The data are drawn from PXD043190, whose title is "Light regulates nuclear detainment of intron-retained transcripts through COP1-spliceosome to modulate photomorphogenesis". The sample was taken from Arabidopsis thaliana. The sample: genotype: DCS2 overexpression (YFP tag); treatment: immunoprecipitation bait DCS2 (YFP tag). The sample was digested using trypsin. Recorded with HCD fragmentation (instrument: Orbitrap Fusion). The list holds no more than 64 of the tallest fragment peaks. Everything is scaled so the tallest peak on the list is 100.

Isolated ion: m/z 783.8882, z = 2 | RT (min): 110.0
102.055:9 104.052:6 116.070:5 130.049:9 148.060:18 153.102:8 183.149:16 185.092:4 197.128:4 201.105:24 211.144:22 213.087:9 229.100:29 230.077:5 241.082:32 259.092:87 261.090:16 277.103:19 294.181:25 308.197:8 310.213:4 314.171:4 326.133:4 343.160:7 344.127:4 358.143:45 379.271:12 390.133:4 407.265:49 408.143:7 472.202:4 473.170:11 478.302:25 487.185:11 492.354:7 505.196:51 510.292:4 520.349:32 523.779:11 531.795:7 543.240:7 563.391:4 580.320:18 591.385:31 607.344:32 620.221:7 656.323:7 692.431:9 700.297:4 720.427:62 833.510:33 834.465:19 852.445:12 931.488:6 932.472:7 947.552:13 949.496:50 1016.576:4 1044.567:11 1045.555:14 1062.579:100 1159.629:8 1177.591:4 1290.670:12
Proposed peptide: IPPVLAELNDPMEE, 95%
Modifications: none
Formula: C69H111N15O24S
Precursor mass error: -1.8 ppm
Termini: one end was not made by the enzyme
Peak labels: 102.06 imm E, 104.05 imm M, 130.05 y1-H2O, 148.06 y1, 183.15 a2, 185.09 internal DP-CO, 197.13 internal PV, 201.11 internal PM-CO, 211.14 b2, 213.09 internal DP, 229.10 internal PM, 230.08 internal ND, 259.09 y2-H2O, 261.09 internal ME, 277.10 y2, 294.18 internal PPV, 308.20 b3, 310.21 internal PVL, 314.17 internal LAE, 343.16 internal LND, 344.13 internal DPM, 358.14 internal PME, 379.27 a4, 390.13 y3-H2O, 407.27 b4, 408.14 y3, 472.20 internal ELND, 473.17 internal DPME, 478.30 internal PPVLA, 487.19 y4-H2O, 492.35 a5, 505.20 y4, 510.29 internal PVLAE, 520.35 b5, 563.39 a6, 591.39 b6, 607.34 internal PPVLAE, 620.22 y5, 692.43 a7, 720.43 b7, 833.51 b8, 947.55 b9, 1044.57 b10-H2O, 1045.56 b10-NH3, 1062.58 b10, 1159.63 b11, 1290.67 b12